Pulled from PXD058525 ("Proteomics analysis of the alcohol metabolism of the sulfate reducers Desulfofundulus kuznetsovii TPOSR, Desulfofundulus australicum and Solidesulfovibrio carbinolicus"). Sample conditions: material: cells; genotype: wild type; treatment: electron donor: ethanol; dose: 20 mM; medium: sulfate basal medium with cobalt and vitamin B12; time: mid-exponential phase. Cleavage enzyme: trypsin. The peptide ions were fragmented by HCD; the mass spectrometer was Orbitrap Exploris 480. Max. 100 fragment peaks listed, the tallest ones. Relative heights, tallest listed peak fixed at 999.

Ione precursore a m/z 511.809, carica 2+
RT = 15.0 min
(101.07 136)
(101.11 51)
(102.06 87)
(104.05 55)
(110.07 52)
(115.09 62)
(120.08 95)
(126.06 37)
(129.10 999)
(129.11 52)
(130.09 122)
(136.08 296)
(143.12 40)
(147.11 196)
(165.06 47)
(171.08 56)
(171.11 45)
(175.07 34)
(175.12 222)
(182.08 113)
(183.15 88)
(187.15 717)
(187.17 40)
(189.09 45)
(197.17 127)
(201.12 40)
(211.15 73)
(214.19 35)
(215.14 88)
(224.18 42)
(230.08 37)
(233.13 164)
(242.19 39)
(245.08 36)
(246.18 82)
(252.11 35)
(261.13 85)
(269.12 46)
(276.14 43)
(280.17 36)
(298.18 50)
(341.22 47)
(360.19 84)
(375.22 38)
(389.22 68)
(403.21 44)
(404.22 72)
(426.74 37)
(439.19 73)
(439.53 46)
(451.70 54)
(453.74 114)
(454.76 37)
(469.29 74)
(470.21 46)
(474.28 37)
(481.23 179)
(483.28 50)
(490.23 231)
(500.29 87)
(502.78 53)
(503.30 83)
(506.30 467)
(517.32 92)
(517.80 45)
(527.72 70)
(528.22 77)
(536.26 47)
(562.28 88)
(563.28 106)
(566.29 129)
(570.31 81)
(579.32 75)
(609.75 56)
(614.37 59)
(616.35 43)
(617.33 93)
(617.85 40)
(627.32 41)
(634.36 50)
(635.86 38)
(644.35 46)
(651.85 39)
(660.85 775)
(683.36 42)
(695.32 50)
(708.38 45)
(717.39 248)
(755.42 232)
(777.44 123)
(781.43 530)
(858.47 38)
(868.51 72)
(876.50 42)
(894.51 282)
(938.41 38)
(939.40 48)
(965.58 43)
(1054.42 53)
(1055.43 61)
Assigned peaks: {"y1 +K": 147.11, "y2 +V": 246.18, "y4 +PY": 506.30, "y5 +Q": 634.36, "y6 +F": 781.43, "y7 +I": 894.51, "b2 +KI": 242.19, "b4 +FQ": 517.32, "b5 +P": 614.37, "b6 +Y": 777.44, "b6++": 389.22, "b7 +V": 876.50, "y1-H2O": 129.10, "y1-NH3": 130.09, "y5-NH3": 617.33, "b2-H2O": 224.18, "b4-NH3": 500.29, "a1": 101.11, "a2": 214.19, "p-NH3++": 503.30, "PYV internal": 360.19, "imm(Q)": 101.07, "imm(F)": 120.08, "imm(Y)": 136.08}
Best match: KIFQPYVK [0.99]
Formula: C51H79N11O11; Calculated mass: 1021.5961 Da; Explained intensity: 38%; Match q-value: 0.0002; Neutral mass: 1021.603 Da